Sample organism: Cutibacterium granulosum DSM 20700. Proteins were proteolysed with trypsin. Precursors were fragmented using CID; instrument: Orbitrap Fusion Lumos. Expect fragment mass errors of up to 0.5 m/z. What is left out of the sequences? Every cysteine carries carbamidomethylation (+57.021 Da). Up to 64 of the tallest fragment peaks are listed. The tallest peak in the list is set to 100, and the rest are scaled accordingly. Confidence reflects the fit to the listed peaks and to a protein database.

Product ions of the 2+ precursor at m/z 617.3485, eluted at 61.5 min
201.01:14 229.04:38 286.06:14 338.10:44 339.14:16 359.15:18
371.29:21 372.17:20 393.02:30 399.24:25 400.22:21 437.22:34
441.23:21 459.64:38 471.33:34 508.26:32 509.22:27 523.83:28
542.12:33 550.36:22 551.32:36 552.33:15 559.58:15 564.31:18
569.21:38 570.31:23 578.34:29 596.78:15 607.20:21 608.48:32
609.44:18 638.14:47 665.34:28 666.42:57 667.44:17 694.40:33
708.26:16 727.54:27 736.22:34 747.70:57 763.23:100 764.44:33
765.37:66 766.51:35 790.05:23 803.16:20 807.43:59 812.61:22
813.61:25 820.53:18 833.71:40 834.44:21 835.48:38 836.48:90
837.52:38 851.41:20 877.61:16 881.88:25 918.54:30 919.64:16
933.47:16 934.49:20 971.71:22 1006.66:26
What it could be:
  IDGLAVDLVYR 99%
PTMs: none
Chemical formula: C56H92N14O17
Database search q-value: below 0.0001
Protein match: DNA ligase (ligA, U1GF43)
Location: 191-201
Protein's organism: Cutibacterium granulosum
Precursor neutral mass: 1232.682 Da
Marked peaks:
y2: 338.10
y7: 835.48
b6: 569.21
b2: 229.04
y3: 437.22
prec-H2O^2: 608.48
y5: 665.34
b4: 399.24
y4: 550.36
b3: 286.06
a2: 201.01